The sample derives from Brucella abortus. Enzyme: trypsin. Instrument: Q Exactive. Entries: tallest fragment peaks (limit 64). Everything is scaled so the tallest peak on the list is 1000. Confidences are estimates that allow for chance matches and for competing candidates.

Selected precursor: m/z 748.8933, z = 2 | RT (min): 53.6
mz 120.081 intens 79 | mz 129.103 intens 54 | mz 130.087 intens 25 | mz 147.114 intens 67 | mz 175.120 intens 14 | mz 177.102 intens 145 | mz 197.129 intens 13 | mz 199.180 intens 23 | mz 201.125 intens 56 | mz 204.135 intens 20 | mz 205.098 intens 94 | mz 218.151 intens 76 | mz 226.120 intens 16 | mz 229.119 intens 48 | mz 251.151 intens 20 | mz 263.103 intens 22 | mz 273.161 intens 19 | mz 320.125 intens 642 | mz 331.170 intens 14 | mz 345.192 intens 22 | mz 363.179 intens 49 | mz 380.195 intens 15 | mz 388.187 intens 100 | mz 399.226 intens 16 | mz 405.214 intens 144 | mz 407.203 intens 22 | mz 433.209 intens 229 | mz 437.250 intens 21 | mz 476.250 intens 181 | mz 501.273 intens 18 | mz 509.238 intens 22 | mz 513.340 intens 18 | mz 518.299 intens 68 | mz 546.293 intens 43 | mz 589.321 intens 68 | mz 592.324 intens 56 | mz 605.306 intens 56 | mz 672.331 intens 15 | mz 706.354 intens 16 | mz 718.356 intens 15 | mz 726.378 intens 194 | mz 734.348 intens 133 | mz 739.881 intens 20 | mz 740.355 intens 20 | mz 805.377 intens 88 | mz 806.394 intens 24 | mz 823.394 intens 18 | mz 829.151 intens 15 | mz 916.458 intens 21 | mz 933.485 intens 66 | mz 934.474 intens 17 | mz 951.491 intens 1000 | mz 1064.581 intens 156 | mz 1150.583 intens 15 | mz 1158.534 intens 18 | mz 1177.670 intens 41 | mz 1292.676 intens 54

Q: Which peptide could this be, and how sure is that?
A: GFDLLPQHLEEAK (prob. 99%)

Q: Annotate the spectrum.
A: 951.491 -> y8 | 320.125 -> b3 | 433.209 -> b4 | 726.378 -> y6 | 476.250 -> y8²⁺ | 1064.581 -> y9 | 177.102 -> a2 | 405.214 -> a4 | 734.348 -> internal-PQHLEE | 205.098 -> b2 | 120.081 -> imm(F) | 218.151 -> y2 | 518.299 -> a5 | 589.321 -> y5 | 147.114 -> y1 | 933.485 -> y8-H2O | 605.306 -> internal-PQHLE | 201.125 -> y2-NH3 | 129.103 -> y1-H2O | 1292.676 -> y11 | 363.179 -> internal-PQH | 229.119 -> internal-DL | 546.293 -> b5 | 1177.670 -> y10 | 130.087 -> y1-NH3 | 509.238 -> internal-HLEE | 263.103 -> internal-FD | 251.151 -> internal-HL | 739.881 -> parent-H2O²⁺ | 934.474 -> y8-NH3 | 226.120 -> internal-PQ | 1150.583 -> b10 | 380.195 -> internal-HLE

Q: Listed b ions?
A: b2, b3, b4, b5 and b10.